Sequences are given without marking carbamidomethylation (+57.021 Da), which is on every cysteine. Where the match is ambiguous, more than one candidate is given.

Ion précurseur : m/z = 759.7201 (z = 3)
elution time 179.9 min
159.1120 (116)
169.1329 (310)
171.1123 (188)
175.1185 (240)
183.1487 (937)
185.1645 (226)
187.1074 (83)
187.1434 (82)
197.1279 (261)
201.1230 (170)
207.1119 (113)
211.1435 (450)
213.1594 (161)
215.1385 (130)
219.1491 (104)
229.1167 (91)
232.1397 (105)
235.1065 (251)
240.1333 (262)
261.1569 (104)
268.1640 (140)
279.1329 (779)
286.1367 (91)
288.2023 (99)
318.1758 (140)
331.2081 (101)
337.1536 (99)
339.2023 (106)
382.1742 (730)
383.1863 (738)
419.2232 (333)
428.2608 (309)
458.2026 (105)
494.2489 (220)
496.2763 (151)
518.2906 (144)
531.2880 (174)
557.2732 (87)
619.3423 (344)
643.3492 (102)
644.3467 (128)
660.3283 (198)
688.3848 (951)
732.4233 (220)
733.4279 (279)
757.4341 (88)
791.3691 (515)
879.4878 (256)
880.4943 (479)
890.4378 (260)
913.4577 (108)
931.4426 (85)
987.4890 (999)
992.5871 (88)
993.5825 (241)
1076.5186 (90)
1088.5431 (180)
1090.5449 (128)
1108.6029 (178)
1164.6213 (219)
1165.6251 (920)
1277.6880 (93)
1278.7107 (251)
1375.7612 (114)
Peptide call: IVEQALSDGYLTPVMEAEVGR [near certain]
PTMs: none
Formula: C99H161N25O34S
Precursor mass error: +1.2 ppm
Matched intensity: 22%
Cleavages seen: 12 of 20
Neutral mass: 2276.138 Da
Residues the ladder does not order: I1-V2, E3-G9, A17-E18
Ion assignments:
175.1185  y1 +R
232.1397  y2 +G
331.2081  y3 +V
531.2880  y5 +AE
660.3283  y6 +E
791.3691  y7 +M
890.4378  y8 +V
987.4890  y9 +P
494.2489  y9++
1088.5431  y10 +T
213.1594  b2 +IV
913.4577  b9
1076.5186  b10 +Y
185.1645  a2
286.1367  int EVG

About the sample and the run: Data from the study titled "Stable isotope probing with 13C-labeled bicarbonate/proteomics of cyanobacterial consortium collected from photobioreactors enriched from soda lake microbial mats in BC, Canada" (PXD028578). Experimental condition: organism: cyanobacterial consortium (Candidatus Phormidium alkaliphilum with heterotrophic bacteria); material: cell pellet; treatment: 13C-bicarbonate (2% 13C); setting: stirred photobioreactor, 16:8 h light:dark. Protein cleavage by trypsin. Acquisition: HCD on Q Exactive.